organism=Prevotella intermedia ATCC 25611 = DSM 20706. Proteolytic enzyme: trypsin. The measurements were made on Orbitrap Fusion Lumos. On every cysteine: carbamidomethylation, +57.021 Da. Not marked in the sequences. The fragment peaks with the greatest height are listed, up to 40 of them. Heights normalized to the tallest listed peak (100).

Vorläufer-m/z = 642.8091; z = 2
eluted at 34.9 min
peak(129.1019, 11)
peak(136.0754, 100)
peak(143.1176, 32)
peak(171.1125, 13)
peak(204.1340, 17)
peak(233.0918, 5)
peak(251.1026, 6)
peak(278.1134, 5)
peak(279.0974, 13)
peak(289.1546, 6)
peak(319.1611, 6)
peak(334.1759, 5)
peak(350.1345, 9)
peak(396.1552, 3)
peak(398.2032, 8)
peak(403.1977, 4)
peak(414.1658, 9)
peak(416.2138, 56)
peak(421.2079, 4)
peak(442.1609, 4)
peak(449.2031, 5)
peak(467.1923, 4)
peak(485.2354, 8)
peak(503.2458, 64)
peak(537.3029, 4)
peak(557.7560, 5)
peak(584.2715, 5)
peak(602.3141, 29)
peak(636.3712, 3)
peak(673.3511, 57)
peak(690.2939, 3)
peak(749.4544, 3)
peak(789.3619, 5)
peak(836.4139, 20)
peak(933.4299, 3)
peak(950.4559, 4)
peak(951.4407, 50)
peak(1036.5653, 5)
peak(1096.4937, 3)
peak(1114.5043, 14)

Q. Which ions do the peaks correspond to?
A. y2 +GK at 204.1340; y3 +D at 319.1611; y4 +P at 416.2138; y5 +S at 503.2458; y6 +V at 602.3141; y7 +A at 673.3511; y8 +Y at 836.4139; y9 +N[Deamidated] at 951.4407; y10 +Y at 1114.5043; y10 2+ at 557.7560; b2 +GL at 171.1125; b3 +Y at 334.1759; b4 +N[Deamidated] at 449.2031; y1-H2O at 129.1019; y4-H2O at 398.2032; y5-H2O at 485.2354; y9-H2O at 933.4299; y10-H2O at 1096.4937; a2 at 143.1176; a4 at 421.2079; YN[Deamidated]-CO internal at 251.1026; YN[Deamidated] internal at 279.0974; N[Deamidated]YA internal at 350.1345; YN[Deamidated]Y internal at 442.1609; Y immonium at 136.0754

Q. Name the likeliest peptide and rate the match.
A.
1) GLYN[Deamidated]YAVSPDGK (0.99)

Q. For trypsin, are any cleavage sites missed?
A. Missed cleavages: none.